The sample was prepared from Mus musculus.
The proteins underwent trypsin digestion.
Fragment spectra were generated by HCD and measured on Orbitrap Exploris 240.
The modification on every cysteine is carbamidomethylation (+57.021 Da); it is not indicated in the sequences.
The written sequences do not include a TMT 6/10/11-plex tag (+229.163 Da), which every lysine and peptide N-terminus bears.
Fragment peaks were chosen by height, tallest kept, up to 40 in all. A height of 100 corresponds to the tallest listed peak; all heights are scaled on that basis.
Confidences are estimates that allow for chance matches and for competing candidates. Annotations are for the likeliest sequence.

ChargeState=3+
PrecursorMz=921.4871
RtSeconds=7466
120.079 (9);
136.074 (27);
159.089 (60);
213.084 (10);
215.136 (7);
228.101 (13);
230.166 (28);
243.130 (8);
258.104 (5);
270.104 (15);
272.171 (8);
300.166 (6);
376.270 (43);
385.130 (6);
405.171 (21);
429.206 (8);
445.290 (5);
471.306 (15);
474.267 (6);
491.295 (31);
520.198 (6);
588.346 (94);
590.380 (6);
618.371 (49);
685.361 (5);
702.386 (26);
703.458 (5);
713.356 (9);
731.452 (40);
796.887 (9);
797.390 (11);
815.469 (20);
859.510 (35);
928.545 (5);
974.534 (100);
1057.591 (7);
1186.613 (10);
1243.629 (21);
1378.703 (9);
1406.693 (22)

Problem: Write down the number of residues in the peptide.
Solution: Number of residues: 20.

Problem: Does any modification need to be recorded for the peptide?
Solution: Yes, it bears deamidation on N19.

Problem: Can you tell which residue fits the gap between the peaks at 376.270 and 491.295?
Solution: The observed gap, 115.025, agrees with the residue mass of asparagine (N) with deamidation, 115.027.

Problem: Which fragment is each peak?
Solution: b7 at 974.534, y3 at 588.346, W immonium at 159.089, b4 at 618.371, y1 at 376.270, b5 at 731.452, b6 at 859.510, y2 at 491.295, intact tag at 230.166, Y immonium at 136.074, y4 at 702.386, b11 at 1406.693, b10 at 1243.629, y5 at 815.469, int. PDG at 270.104, b3 at 471.306, int. DP at 213.084, b9 at 1186.613, a11 at 1378.703, F immonium at 120.079, int. WI-28 at 272.171, int. WIE at 429.206, int. IE at 243.130, y7 at 1057.591, int. IE-28 at 215.136, y2-17 at 474.267, int. DPDG at 385.130, int. WI at 300.166, a4 at 590.380, a5 at 703.458, y4-17 at 685.361, y6 at 928.545

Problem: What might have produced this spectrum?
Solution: GLAFIQDPDGYWIEILNPN[Deamidated]K
Match confidence: firm

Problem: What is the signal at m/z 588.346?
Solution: That's y3 at m/z 588.346, in other words the last 3 residues (PNK), charge 1+.

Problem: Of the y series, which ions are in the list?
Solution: y1, y2, y3, y4, y5, y6 and y7.

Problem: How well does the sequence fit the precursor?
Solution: The calculated m/z equals 921.4984; accordingly, the error equals -12.2 ppm.

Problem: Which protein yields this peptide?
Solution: Lactoylglutathione lyase (Glo1, Q9CPU0), residues 160 to 179.